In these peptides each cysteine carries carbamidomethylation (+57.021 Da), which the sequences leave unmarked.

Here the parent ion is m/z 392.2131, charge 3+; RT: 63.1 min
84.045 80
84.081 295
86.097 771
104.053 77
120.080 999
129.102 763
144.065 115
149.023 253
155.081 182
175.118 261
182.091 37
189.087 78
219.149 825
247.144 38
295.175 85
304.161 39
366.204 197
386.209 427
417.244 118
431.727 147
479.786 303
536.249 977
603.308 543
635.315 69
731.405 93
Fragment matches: {"84.045": "immonium E-H2O", "84.081": "immonium K-NH3", "86.097": "immonium L/I", "104.053": "immonium M", "175.118": "y1", "182.091": "b2-H2O", "295.175": "b3-H2O", "304.161": "y2", "366.204": "y6^2", "386.209": "parent-H2O^3", "417.244": "y3", "431.727": "y7^2", "603.308": "y5", "731.405": "y6"}
Match: QALMKGELER
Match probability: 99%
Next best: none found
PTMs: none
Formula: C49H87N15O16S
Theoretical neutral mass: 1173.6176 Da
Mass error: -0.1 ppm
Intensity explained: 41%
Taxon: Pseudomonas putida
Order not shown by the fragments: Q1-L3, G6-E7

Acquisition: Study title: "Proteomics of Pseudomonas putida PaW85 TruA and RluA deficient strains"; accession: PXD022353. The analysed material came from Pseudomonas putida KT2440. Conditions of this sample: strain: PaW85 (KT2440 isogenic); material: whole cells; genotype: rluA deletion; medium: M9 glucose + casamino acids; time: mid-log phase. Peptides were produced with trypsin as the protease. The mass spectrometer was LTQ Orbitrap XL.